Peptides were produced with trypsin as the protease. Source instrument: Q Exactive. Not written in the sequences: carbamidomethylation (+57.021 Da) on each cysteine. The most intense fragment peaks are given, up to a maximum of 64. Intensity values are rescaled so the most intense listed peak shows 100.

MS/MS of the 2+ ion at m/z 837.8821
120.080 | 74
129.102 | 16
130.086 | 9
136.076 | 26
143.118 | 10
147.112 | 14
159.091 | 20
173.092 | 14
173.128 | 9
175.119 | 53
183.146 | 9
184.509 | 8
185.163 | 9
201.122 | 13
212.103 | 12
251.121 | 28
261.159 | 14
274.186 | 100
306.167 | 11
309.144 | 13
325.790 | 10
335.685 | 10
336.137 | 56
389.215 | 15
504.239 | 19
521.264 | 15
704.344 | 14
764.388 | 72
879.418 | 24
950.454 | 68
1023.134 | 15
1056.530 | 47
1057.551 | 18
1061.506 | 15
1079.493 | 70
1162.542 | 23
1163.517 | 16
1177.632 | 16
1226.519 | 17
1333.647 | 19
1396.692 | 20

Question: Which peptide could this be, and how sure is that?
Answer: MFGLM[Oxidation]EADFLDDVR (99%)

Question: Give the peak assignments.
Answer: 120.08 (immonium F) | 175.12 (y1) | 251.12 (a2) | 261.16 (internal-FL) | 274.19 (y2) | 336.14 (b3) | 389.22 (y3) | 504.24 (y4) | 764.39 (y6) | 879.42 (y7) | 950.45 (y8) | 1079.49 (y9) | 1226.52 (y10)

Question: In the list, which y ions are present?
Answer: y1, y2, y3, y4, y6, y7, y8, y9 and y10.

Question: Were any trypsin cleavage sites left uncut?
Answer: The peptide contains none.